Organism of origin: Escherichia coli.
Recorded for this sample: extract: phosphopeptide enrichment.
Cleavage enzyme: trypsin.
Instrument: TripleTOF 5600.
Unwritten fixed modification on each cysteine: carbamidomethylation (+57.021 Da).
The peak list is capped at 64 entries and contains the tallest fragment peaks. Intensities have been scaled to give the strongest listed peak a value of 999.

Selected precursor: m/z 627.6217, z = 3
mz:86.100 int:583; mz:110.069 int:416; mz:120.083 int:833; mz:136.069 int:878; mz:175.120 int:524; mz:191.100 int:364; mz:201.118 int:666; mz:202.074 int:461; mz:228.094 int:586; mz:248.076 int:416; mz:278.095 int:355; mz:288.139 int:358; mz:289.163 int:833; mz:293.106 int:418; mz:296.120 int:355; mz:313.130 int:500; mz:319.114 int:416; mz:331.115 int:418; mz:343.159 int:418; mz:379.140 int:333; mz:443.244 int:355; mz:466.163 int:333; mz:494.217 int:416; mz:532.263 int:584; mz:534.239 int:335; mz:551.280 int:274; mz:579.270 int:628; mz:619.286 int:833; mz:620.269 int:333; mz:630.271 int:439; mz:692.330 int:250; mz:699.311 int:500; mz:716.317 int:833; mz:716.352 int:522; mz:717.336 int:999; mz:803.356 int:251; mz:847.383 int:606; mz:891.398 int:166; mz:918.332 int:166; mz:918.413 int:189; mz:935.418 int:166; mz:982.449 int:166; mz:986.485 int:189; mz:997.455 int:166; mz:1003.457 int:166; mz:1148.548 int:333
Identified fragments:
175.120: y1
289.163: y2
619.286: y5
847.383: y7
1003.457: y9
579.270: b5
935.418: b9
699.311: y6-NH3
288.139: internal-GVM
120.083: immonium F
ID: SCAFLIADGVMPSNENR, probable, 90%
Molecular formula: C78H125N23O27S2; Error: -6.6 ppm; Backbone bonds with an ion: 7 of 16; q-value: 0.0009; Measured neutral mass: 1879.843 Da; Order taken from the database: S1-L5, I6-D8, M11-P12, S13-E15